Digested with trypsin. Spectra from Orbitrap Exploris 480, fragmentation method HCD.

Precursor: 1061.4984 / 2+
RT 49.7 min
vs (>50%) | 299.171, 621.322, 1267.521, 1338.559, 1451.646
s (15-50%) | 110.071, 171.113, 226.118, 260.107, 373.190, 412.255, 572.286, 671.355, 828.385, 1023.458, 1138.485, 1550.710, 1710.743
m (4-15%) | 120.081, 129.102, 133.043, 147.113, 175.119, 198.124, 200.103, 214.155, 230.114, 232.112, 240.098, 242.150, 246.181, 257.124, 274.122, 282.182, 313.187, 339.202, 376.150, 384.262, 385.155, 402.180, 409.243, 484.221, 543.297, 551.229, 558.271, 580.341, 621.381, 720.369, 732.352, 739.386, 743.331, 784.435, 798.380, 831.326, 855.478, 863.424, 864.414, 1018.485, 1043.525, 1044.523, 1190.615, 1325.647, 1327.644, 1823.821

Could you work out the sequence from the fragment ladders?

Neutral mass 2120.982 Da (precursor m/z 1061.4984, 2+).

Here is the y series, read from the C-terminus and starting from water plus a proton (19.018):
y1 147.113: +128.095 = K
y2 246.181: +99.068 = V
y3 409.243: +163.062 = Y
y5 621.322: +212.079 = maybe D + P; order not shown
y7 863.424: +242.102 = maybe N + Q; order not shown
y8 1023.458: +160.034 = C(+57.02)
y9 1138.485: +115.027 = D
y10 1267.521: +129.036 = E
y11 1338.559: +71.038 = A
y12 1451.646: +113.087 = L/I
y13 1550.710: +99.064 = V
y14 1710.743: +160.033 = C(+57.02)
y15 1823.821: +113.078 = L/I
Step from the final y ion to the whole peptide (MH+): 298.17 = a stretch that the mass alone does not identify

b series, N-terminal residue first, counted from a proton (1.007):
b2 171.113: +170.106 = maybe A + V, or G + L/I; order not shown
b3 299.171: +128.058 = Q
b4 412.255: +113.084 = L/I
b5 572.286: +160.031 = C(+57.02)
b6 671.355: +99.069 = V
b7 784.435: +113.080 = L/I
b8 855.478: +71.043 = A

So far the sequence reads [170.106]QLC[+57.0215]VLAEDC[+57.0215][242.102][212.079]YVK, with masses in place of the unread parts. Any L could be I.

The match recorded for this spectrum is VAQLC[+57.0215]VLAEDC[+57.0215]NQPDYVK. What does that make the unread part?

VA weighs 170.106, for the gap of 170.106.
NQ weighs 242.102, for the gap of 242.102.
PD weighs 212.080, for the gap of 212.079.
Peptide mass: 2120.987 Da (calculated).

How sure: 0.99
Peak labels:
| m/z | ion |
|---|---|
| 129.102 | y1-H2O |
| 133.043 | immonium C(cam) |
| 147.113 | y1 |
| 171.113 | b2 |
| 198.124 | internal-QP-CO |
| 200.103 | internal-AQ |
| 214.155 | internal-QL-CO |
| 226.118 | internal-QP |
| 232.112 | internal-C[+57.0215]V-CO |
| 242.150 | internal-QL |
| 246.181 | y2 |
| 260.107 | internal-C[+57.0215]V |
| 274.122 | internal-LC[+57.0215] |
| 299.171 | b3 |
| 313.187 | internal-AQL |
| 373.190 | internal-LC[+57.0215]V |
| 376.150 | internal-PDY |
| 384.262 | a4 |
| 402.180 | internal-QLC[+57.0215] |
| 409.243 | y3 |
| 412.255 | b4 |
| 572.286 | b5 |
| 621.322 | y5 |
| 671.355 | b6 |
| 732.352 | y6-NH3 |
| 784.435 | b7 |
| 855.478 | b8 |
| 863.424 | y7 |
| 1023.458 | y8 |
| 1138.485 | y9 |
| 1267.521 | y10 |
| 1338.559 | y11 |
| 1451.646 | y12 |
| 1550.710 | y13 |
| 1710.743 | y14 |
| 1823.821 | y15 |